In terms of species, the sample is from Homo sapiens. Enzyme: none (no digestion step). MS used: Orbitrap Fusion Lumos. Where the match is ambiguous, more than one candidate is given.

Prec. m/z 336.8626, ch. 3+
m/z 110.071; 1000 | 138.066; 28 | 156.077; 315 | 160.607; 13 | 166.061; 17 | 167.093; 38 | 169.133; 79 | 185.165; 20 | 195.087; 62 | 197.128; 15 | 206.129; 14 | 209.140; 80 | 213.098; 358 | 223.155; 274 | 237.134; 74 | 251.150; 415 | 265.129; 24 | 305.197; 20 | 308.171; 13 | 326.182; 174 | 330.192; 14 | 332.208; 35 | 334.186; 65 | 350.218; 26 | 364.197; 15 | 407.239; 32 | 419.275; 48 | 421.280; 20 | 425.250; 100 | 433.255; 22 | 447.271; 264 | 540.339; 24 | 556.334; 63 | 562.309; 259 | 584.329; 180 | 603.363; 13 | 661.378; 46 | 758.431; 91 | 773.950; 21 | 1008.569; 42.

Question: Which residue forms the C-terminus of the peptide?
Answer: H (histidine).

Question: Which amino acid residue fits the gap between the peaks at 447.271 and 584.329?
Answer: Between the peaks lies a gap of 137.058, matching histidine (H), for which the residue mass is 137.059.

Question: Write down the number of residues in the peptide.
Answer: Its length is 9 residues.

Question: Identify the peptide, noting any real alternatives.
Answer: HLPVHVIGH
Conf.: 0.99

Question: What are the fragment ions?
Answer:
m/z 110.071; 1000 immonium H | 138.066; 28 y(1)-H2O | 156.077; 315 y(1) | 160.607; 13 unknown | 166.061; 17 unknown | 167.093; 38 unknown | 169.133; 79 internal PV-CO | 185.165; 20 unknown | 195.087; 62 y(2)-H2O | 197.128; 15 internal PV | 206.129; 14 unknown | 209.140; 80 internal VH-CO | 213.098; 358 y(2) | 223.155; 274 a(2) | 237.134; 74 internal VH | 251.150; 415 b(2) | 265.129; 24 unknown | 305.197; 20 unknown | 308.171; 13 y(3)-H2O | 326.182; 174 y(3) | 330.192; 14 b(3)-H2O | 332.208; 35 unknown | 334.186; 65 internal PVH | 350.218; 26 internal HVI | 364.197; 15 unknown | 407.239; 32 y(4)-H2O | 419.275; 48 a(4) | 421.280; 20 unknown | 425.250; 100 y(4) | 433.255; 22 internal PVHV | 447.271; 264 b(4) | 540.339; 24 unknown | 556.334; 63 a(5) | 562.309; 259 y(5) | 584.329; 180 b(5) | 603.363; 13 internal PVHVIG | 661.378; 46 y(6) | 758.431; 91 y(7) | 773.950; 21 unknown | 1008.569; 42 parent.

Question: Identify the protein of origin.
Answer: Rotatin (RTTN, Q86VV8), residues 987 to 995.

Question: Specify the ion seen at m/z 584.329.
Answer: The ion b(5) gives the peak at m/z 584.329; it corresponds to the first 5 residues (HLPVH), charge 1+.

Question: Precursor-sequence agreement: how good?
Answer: The mass error is -0.5 ppm, as the calculated m/z is 336.8628.

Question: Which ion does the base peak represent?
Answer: Identity of m/z 110.071: immonium H - the immonium ion of histidine.